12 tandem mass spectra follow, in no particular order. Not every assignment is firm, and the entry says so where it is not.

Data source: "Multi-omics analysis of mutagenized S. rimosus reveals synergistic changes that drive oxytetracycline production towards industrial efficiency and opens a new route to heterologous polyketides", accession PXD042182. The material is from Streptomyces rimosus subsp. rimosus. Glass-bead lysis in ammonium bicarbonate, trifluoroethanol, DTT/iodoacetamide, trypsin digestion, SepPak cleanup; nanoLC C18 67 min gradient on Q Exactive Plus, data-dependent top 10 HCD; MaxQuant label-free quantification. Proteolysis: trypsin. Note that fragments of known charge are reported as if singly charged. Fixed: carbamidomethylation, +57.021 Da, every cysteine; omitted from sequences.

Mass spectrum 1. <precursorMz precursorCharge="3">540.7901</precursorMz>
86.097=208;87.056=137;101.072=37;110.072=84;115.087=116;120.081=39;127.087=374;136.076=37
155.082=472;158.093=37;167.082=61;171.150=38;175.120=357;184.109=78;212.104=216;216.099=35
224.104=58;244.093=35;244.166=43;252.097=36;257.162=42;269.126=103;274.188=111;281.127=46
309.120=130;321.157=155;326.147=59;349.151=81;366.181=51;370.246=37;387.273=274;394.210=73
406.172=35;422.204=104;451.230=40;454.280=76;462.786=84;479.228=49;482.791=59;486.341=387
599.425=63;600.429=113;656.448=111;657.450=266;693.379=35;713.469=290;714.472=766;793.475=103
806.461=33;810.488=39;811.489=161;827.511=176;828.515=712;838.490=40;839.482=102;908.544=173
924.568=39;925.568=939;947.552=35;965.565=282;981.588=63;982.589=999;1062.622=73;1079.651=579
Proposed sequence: unassigned

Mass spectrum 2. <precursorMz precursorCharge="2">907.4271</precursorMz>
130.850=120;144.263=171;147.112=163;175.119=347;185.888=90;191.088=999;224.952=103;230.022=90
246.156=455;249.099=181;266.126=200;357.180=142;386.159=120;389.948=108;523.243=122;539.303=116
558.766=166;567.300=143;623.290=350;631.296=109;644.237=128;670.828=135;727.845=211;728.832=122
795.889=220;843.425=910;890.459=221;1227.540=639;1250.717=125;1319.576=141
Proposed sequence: not identified

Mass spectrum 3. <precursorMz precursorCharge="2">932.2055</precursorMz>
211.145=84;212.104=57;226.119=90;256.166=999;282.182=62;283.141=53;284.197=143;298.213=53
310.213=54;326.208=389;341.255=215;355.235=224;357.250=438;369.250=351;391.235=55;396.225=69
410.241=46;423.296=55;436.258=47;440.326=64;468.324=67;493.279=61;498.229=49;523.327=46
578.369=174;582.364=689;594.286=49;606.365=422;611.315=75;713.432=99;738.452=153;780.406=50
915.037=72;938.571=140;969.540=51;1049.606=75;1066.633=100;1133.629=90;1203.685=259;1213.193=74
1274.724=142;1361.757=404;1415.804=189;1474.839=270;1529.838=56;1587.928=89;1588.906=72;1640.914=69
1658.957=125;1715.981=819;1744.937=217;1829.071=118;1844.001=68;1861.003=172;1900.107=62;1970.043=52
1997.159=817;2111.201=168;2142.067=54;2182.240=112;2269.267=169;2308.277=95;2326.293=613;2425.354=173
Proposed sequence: unassigned

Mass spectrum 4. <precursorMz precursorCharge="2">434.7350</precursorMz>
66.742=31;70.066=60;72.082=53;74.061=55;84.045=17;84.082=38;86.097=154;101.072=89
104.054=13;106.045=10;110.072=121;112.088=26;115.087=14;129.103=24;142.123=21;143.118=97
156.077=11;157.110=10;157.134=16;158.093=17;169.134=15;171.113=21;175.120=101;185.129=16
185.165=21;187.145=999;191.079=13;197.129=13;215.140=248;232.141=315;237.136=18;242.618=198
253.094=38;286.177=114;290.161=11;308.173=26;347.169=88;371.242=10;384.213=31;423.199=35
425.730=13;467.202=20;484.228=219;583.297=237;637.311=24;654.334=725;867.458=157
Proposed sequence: unassigned

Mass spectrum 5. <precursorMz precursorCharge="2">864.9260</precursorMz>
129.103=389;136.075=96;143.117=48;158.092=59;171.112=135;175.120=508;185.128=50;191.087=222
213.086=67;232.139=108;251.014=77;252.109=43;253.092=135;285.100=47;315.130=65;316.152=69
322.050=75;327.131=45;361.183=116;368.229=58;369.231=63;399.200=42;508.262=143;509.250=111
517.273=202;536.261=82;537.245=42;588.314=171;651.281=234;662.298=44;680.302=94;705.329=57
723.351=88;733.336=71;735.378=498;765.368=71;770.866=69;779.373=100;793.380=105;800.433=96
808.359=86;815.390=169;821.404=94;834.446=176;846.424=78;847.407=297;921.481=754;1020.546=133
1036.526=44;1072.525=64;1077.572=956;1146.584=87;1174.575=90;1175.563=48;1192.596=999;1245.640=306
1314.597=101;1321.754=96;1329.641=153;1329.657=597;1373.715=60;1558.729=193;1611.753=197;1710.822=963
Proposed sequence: no reliable match

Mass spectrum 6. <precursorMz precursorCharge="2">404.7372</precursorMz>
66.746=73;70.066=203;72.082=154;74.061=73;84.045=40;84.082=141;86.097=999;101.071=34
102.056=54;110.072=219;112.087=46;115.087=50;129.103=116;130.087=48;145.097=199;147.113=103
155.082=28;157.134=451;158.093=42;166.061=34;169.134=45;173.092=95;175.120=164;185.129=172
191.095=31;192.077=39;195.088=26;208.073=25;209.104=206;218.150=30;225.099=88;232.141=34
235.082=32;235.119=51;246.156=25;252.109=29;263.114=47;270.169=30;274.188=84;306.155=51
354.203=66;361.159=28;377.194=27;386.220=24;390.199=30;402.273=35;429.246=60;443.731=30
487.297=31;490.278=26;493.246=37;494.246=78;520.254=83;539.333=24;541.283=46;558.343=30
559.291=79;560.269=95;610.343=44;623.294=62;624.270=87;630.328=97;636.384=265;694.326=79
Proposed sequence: TAPHAALK
Confidence: 45%
Close rivals: other (confidence 55%)
Peak identities:
66.746=73 unassigned;70.066=203 P immonium;72.082=154 unassigned;74.061=73 a1;84.045=40 unassigned;84.082=141 K-NH3 immonium;86.097=999 L/I immonium;101.071=34 unassigned
102.056=54 unassigned;110.072=219 H immonium;112.087=46 unassigned;115.087=50 unassigned;129.103=116 y1-H2O;130.087=48 y1-NH3;145.097=199 a2;147.113=103 y1
155.082=28 b2-H2O;157.134=451 unassigned;158.093=42 unassigned;166.061=34 unassigned;169.134=45 unassigned;173.092=95 b2;175.120=164 unassigned;185.129=172 unassigned
191.095=31 unassigned;192.077=39 unassigned;195.088=26 unassigned;208.073=25 unassigned;209.104=206 unassigned;218.150=30 unassigned;225.099=88 unassigned;232.141=34 unassigned
235.082=32 unassigned;235.119=51 unassigned;246.156=25 unassigned;252.109=29 unassigned;263.114=47 unassigned;270.169=30 y5 2+;274.188=84 unassigned;306.155=51 int(APH)
354.203=66 unassigned;361.159=28 unassigned;377.194=27 int(APHA);386.220=24 unassigned;390.199=30 unassigned;402.273=35 y4;429.246=60 unassigned;443.731=30 unassigned
487.297=31 unassigned;490.278=26 int(PHAAL);493.246=37 unassigned;494.246=78 unassigned;520.254=83 unassigned;539.333=24 y5;541.283=46 unassigned;558.343=30 unassigned
559.291=79 unassigned;560.269=95 unassigned;610.343=44 unassigned;623.294=62 unassigned;624.270=87 unassigned;630.328=97 unassigned;636.384=265 y6;694.326=79 unassigned

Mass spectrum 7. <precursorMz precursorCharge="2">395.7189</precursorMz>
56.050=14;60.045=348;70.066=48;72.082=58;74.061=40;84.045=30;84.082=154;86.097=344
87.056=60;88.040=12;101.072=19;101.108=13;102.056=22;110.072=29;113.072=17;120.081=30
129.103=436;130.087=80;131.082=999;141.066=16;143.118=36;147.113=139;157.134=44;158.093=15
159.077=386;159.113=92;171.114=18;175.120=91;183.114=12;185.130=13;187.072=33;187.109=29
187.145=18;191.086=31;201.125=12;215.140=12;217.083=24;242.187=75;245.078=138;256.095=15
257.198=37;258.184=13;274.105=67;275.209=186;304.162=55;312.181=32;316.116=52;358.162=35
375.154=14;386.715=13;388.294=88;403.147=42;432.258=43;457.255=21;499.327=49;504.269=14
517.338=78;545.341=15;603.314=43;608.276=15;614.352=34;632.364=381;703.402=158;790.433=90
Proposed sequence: ASDELKK
Confidence: 20%
Close rivals: ASEDLKK (confidence 5%); other (confidence 75%)
The peaks leave doubt about the order of one residue pair.
Peak identities (best match):
56.050=14 unassigned;60.045=348 S immonium;70.066=48 unassigned;72.082=58 unassigned;74.061=40 unassigned;84.045=30 E-H2O immonium;84.082=154 K-NH3 immonium;86.097=344 L/I immonium
87.056=60 unassigned;88.040=12 D immonium;101.072=19 unassigned;101.108=13 K immonium;102.056=22 E immonium;110.072=29 unassigned;113.072=17 unassigned;120.081=30 unassigned
129.103=436 y1-H2O;130.087=80 y1-NH3;131.082=999 a2;141.066=16 b2-H2O;143.118=36 unassigned;147.113=139 y1;157.134=44 unassigned;158.093=15 unassigned
159.077=386 b2;159.113=92 unassigned;171.114=18 unassigned;175.120=91 unassigned;183.114=12 unassigned;185.130=13 unassigned;187.072=33 unassigned;187.109=29 unassigned
187.145=18 unassigned;191.086=31 unassigned;201.125=12 unassigned;215.140=12 unassigned;217.083=24 int(DE-CO);242.187=75 int(LK);245.078=138 int(DE);256.095=15 b3-H2O
257.198=37 y2-H2O;258.184=13 y2-NH3;274.105=67 b3;275.209=186 y2;304.162=55 unassigned;312.181=32 unassigned;316.116=52 unassigned;358.162=35 int(DEL)
375.154=14 a4;386.715=13 p-H2O 2+;388.294=88 y3;403.147=42 b4;432.258=43 unassigned;457.255=21 unassigned;499.327=49 y4-H2O;504.269=14 unassigned
517.338=78 y4;545.341=15 unassigned;603.314=43 unassigned;608.276=15 unassigned;614.352=34 y5-H2O;632.364=381 y5;703.402=158 unassigned;790.433=90 p

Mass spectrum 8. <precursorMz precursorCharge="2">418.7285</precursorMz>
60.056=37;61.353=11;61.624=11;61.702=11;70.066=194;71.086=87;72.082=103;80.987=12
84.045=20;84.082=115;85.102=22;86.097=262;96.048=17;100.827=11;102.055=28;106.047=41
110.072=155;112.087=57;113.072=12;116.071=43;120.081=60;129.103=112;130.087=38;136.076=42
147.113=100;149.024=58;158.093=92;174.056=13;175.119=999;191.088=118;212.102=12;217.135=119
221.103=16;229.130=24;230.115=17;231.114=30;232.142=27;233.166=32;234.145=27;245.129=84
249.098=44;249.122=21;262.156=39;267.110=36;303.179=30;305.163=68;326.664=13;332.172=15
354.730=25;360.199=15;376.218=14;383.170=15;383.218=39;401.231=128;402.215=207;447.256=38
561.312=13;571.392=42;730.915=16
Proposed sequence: unknown

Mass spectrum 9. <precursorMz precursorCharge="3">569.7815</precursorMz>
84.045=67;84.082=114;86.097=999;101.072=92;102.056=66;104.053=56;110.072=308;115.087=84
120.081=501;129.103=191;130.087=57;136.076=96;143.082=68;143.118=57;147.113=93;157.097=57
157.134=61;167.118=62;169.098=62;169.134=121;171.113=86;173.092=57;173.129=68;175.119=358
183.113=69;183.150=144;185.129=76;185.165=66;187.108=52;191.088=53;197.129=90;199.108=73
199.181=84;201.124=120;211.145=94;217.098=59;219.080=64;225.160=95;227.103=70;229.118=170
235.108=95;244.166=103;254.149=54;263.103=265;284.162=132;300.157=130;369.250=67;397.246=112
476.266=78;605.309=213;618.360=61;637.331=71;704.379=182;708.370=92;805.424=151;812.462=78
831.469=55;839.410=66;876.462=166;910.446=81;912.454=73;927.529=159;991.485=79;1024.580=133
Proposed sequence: no reliable match

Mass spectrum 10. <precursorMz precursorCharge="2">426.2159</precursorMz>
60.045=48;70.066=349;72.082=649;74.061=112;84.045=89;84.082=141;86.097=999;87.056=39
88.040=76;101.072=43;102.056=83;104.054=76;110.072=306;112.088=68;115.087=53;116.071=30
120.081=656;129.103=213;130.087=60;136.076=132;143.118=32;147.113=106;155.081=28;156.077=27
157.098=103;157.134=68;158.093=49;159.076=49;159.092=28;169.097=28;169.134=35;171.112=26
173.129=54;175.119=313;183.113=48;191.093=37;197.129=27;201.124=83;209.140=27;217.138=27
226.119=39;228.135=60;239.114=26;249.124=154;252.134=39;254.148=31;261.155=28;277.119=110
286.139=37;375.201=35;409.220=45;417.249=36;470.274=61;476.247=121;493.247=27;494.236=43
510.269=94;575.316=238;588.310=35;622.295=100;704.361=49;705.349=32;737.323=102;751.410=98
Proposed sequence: FEVTAER
Confidence: 90%
Mass error: -1.4 ppm
Bonds covered: 5 of 6
Organism: Streptomyces rimosus
Peak identities:
60.045=48 unassigned;70.066=349 unassigned;72.082=649 V immonium;74.061=112 T immonium;84.045=89 E-H2O immonium;84.082=141 unassigned;86.097=999 unassigned;87.056=39 unassigned
88.040=76 unassigned;101.072=43 unassigned;102.056=83 E immonium;104.054=76 unassigned;110.072=306 unassigned;112.088=68 R-NH3 immonium;115.087=53 unassigned;116.071=30 unassigned
120.081=656 F immonium;129.103=213 unassigned;130.087=60 unassigned;136.076=132 unassigned;143.118=32 unassigned;147.113=106 unassigned;155.081=28 unassigned;156.077=27 unassigned
157.098=103 unassigned;157.134=68 unassigned;158.093=49 y1-NH3;159.076=49 unassigned;159.092=28 unassigned;169.097=28 unassigned;169.134=35 unassigned;171.112=26 unassigned
173.129=54 unassigned;175.119=313 y1;183.113=48 unassigned;191.093=37 unassigned;197.129=27 unassigned;201.124=83 unassigned;209.140=27 unassigned;217.138=27 unassigned
226.119=39 unassigned;228.135=60 unassigned;239.114=26 unassigned;249.124=154 a2;252.134=39 unassigned;254.148=31 unassigned;261.155=28 unassigned;277.119=110 b2
286.139=37 unassigned;375.201=35 y3;409.220=45 unassigned;417.249=36 unassigned;470.274=61 unassigned;476.247=121 y4;493.247=27 unassigned;494.236=43 unassigned
510.269=94 unassigned;575.316=238 y5;588.310=35 unassigned;622.295=100 unassigned;704.361=49 y6;705.349=32 unassigned;737.323=102 unassigned;751.410=98 unassigned

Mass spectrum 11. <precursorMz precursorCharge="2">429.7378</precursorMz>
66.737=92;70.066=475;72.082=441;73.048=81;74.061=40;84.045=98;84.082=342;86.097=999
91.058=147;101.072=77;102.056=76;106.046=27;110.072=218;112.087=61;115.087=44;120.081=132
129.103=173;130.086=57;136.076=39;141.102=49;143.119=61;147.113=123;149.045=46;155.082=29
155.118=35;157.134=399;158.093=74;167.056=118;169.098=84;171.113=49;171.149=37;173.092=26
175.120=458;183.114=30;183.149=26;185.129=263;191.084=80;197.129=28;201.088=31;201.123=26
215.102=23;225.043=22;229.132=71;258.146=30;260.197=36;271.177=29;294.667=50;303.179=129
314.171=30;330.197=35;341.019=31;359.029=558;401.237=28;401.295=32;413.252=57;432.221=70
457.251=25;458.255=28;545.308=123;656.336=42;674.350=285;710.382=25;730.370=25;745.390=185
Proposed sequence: LAELEQR
Confidence: 90%
Mass error: +0.4 ppm
Bonds covered: 6 of 6
Organism: Streptomyces rimosus
Peak identities:
66.737=92 unassigned;70.066=475 unassigned;72.082=441 unassigned;73.048=81 unassigned;74.061=40 unassigned;84.045=98 E-H2O immonium;84.082=342 unassigned;86.097=999 L/I immonium
91.058=147 unassigned;101.072=77 Q immonium;102.056=76 E immonium;106.046=27 unassigned;110.072=218 unassigned;112.087=61 R-NH3 immonium;115.087=44 unassigned;120.081=132 unassigned
129.103=173 unassigned;130.086=57 unassigned;136.076=39 unassigned;141.102=49 unassigned;143.119=61 unassigned;147.113=123 unassigned;149.045=46 unassigned;155.082=29 unassigned
155.118=35 unassigned;157.134=399 a2;158.093=74 y1-NH3;167.056=118 unassigned;169.098=84 unassigned;171.113=49 unassigned;171.149=37 unassigned;173.092=26 unassigned
175.120=458 y1;183.114=30 unassigned;183.149=26 unassigned;185.129=263 b2;191.084=80 unassigned;197.129=28 unassigned;201.088=31 unassigned;201.123=26 unassigned
215.102=23 unassigned;225.043=22 unassigned;229.132=71 unassigned;258.146=30 unassigned;260.197=36 unassigned;271.177=29 unassigned;294.667=50 unassigned;303.179=129 y2
314.171=30 b3;330.197=35 unassigned;341.019=31 unassigned;359.029=558 unassigned;401.237=28 unassigned;401.295=32 unassigned;413.252=57 unassigned;432.221=70 y3
457.251=25 unassigned;458.255=28 unassigned;545.308=123 y4;656.336=42 y5-H2O;674.350=285 y5;710.382=25 unassigned;730.370=25 unassigned;745.390=185 y6

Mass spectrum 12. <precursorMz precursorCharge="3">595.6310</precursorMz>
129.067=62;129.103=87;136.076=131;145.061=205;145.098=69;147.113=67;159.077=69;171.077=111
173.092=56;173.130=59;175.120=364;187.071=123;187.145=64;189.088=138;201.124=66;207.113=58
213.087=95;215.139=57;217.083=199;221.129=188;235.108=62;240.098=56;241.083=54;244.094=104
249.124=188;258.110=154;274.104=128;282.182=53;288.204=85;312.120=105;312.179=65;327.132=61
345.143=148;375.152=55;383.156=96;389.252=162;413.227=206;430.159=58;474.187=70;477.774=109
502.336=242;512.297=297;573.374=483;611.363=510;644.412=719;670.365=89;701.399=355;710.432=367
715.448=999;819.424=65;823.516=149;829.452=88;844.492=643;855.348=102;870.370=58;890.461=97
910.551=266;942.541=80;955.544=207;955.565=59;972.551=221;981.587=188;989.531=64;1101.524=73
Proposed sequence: no confident match